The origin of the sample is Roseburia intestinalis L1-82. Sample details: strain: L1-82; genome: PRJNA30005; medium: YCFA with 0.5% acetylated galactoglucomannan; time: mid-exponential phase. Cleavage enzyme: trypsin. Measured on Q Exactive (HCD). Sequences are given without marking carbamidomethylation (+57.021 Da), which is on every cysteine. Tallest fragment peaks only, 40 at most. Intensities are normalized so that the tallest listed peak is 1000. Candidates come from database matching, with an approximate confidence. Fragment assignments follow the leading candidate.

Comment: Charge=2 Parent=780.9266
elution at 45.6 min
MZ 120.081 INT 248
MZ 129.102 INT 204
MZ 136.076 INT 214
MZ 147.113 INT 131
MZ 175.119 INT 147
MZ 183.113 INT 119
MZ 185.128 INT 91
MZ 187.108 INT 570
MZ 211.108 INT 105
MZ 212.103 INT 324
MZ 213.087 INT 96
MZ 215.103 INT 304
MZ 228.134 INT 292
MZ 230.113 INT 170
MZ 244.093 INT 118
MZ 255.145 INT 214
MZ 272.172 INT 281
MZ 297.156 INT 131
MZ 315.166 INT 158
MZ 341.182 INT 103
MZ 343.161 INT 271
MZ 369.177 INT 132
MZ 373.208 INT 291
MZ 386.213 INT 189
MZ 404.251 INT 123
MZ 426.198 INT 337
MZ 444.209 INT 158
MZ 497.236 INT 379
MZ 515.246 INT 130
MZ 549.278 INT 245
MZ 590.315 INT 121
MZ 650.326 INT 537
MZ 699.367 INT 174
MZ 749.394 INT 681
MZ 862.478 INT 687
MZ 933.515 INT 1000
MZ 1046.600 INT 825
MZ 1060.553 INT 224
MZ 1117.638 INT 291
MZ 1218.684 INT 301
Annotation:
175.119 → y1
272.172 → y2
386.213 → y3
549.278 → y4
650.326 → y5
749.394 → y6
862.478 → y7
933.515 → y8
1046.600 → y9
1117.638 → y10
1218.684 → y11
215.103 → b2
343.161 → b3
444.209 → b4
515.246 → b5
699.367 → b7
255.145 → y2-NH3
426.198 → b4-H2O
497.236 → b5-H2O
187.108 → a2
315.166 → a3
185.128 → internal AL
212.103 → internal NP
228.134 → internal VQ
230.113 → internal QT
136.076 → immonium Y
Potential peptides:
* DVQTALAIVTYNPR (prob. 0.99)
Modifications: none
Theoretical neutral mass: 1559.8308 Da
Precursor error: +5.1 ppm
Bond coverage: 12 of 13
From protein: Large ribosomal subunit protein uL22 (rplV, C7GD00)
Protein positions: 46-59
Species: Roseburia intestinalis
Neutral mass: 1559.839 Da